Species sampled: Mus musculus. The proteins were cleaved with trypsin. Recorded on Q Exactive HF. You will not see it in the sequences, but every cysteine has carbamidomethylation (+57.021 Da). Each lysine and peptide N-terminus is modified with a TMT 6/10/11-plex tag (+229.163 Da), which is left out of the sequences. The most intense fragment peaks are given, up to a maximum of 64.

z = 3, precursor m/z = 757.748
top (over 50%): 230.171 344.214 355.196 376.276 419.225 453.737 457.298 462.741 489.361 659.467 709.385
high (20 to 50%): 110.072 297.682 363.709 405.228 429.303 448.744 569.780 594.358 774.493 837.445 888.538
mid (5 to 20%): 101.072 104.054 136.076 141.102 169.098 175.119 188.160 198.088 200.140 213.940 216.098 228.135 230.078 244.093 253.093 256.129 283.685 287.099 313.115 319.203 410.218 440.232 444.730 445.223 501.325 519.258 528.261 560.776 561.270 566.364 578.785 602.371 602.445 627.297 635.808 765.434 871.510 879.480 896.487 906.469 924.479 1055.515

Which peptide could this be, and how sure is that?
{"NIHDQSMTNINDGLLK": "99%"}

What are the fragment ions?
453.74 b6-H2O++; 462.74 b6++; 376.28 y1; 230.17 tag ion; 355.20 b4++; 489.36 y2; 709.39 b4; 457.30 b2; 419.23 b5++; 659.47 y4; 344.21 b1; 110.07 Imm-H; 594.36 b3; 569.78 b8-H2O++; 429.30 a2; 888.54 y6; 297.68 b3++; 837.45 b5; 774.49 y5; 566.36 a3; 602.45 y3; 230.08 internal-ND; 216.10 internal-QS; 287.10 internal-NDG; 635.81 b9++; 101.07 Imm-Q; 924.48 b6; 906.47 b6-H2O; 896.49 a6; 627.30 b9-NH3++; 528.26 b7++; 871.51 y6-NH3; 1055.52 b7; 253.09 internal-HD; 519.26 b7-H2O++; 244.09 internal-DQ; 228.14 internal-NI; 104.05 Imm-M; 200.14 internal-NI-CO; 410.22 b5-H2O++; 578.79 b8++; 198.09 internal-QS-H2O

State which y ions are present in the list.
y1, y2, y3, y4, y5 and y6.

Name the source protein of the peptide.
Inter-alpha-trypsin inhibitor heavy chain H3 (Itih3, Q61704), residues 353 to 368.